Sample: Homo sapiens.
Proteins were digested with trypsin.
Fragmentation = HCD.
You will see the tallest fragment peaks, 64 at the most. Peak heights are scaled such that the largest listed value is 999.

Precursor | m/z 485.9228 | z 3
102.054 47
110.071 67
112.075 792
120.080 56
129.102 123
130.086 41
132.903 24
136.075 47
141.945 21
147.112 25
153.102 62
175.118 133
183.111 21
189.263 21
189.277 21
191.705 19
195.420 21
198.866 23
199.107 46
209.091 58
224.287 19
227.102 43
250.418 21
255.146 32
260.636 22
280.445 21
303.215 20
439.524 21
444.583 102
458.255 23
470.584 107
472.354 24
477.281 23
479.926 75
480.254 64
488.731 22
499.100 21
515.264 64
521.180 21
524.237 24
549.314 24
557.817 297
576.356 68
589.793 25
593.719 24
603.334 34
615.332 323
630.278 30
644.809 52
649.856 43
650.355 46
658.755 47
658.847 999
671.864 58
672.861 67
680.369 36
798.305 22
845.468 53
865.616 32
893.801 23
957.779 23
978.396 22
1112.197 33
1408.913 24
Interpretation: [Acetyl]-PSDLRPGDVSSKR, probability 0.99
Theoretical neutral mass: 1454.7478 Da
Share of listed intensity explained: 56%
Bond coverage: 6 of 12
Source protein: Caldesmon (CALD1, Q05682)
Measured neutral mass: 1454.747 Da
Residues the ladder does not order: L4-V9
What each peak is: 658.847 (y12++), 112.075 (a1+), 615.332 (y11++), 557.817 (y10++), 175.118 (y1+), 209.091 (b2-H2O+), 199.107 (a2+), 227.102 (b2+), 477.281 (y4+), 303.215 (y2+)